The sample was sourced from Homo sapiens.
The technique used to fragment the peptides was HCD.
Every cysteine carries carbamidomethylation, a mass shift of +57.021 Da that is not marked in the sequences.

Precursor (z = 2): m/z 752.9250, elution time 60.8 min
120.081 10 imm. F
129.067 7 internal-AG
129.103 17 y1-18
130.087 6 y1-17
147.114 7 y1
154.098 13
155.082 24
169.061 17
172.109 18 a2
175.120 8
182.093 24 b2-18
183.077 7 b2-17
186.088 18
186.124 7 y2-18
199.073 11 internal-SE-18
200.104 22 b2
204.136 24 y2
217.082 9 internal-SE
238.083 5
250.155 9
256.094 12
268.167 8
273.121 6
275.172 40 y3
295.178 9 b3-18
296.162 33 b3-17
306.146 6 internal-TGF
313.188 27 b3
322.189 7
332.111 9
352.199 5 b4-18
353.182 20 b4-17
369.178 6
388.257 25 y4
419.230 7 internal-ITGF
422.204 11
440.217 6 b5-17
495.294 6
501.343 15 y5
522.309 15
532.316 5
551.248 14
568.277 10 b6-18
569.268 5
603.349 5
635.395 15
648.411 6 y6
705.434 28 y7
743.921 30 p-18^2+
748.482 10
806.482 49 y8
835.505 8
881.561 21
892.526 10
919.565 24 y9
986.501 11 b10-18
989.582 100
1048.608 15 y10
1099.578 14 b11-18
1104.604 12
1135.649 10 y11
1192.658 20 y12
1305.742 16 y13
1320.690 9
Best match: QALGSEITGFLLAGK [near certain]
Mods: none; Mass error: +3.8 ppm; Intensity explained: 61%; Backbone bonds with an ion: 13 of 14; From protein: Secretoglobin family 1D member 1 (SCGB1D1, O95968); Residues: 25-39; Protein's organism: Homo sapiens; Observed mass: 1503.835 Da; Order not shown by the fragments: Q1-A2